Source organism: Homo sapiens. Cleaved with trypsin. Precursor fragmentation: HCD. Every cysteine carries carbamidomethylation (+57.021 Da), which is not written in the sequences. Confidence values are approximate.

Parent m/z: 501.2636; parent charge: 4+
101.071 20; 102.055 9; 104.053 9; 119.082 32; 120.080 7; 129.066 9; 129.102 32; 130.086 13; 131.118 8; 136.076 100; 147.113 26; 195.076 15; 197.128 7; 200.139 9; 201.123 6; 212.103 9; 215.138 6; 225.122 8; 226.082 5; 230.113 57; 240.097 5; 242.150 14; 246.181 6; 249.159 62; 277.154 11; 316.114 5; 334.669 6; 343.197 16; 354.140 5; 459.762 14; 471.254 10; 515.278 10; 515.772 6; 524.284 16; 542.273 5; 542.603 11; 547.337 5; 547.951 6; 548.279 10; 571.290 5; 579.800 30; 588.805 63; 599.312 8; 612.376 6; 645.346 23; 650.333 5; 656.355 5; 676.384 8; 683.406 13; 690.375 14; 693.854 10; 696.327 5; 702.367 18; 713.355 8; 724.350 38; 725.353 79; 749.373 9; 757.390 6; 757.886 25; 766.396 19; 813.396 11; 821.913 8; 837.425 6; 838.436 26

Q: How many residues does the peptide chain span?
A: A total of 16 residues.

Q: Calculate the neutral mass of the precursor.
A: First m/z − 1.00728, then × 4: 2001.025 Da.

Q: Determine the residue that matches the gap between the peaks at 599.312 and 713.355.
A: For a gap of 114.043, the match is asparagine (N), with residue mass 114.043.

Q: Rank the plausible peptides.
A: TQLQQNIEENKERMLK [confident]

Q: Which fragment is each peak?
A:
mz,ion
147.113,y1
547.337,y4
676.384,y5
459.762,y7^2
524.284,y8^2
588.805,y9^2
645.346,y10^2
702.367,y11^2
766.396,y12^2
230.113,b2
343.197,b3
471.254,b4
599.312,b5
713.355,b6
129.102,y1-H2O
130.086,y1-NH3
515.278,y8-H2O^2
515.772,y8-NH3^2
579.800,y9-H2O^2
693.854,y11-NH3^2
757.390,y12-H2O^2
757.886,y12-NH3^2
821.913,y13-NH3^2
212.103,b2-H2O
696.327,b6-NH3
101.071,immonium Q
102.055,immonium E
104.053,immonium M

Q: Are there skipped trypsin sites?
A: 2 missed: after K11 and R13.

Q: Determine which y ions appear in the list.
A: y1, y4, y5, y7, y8, y9, y10, y11 and y12.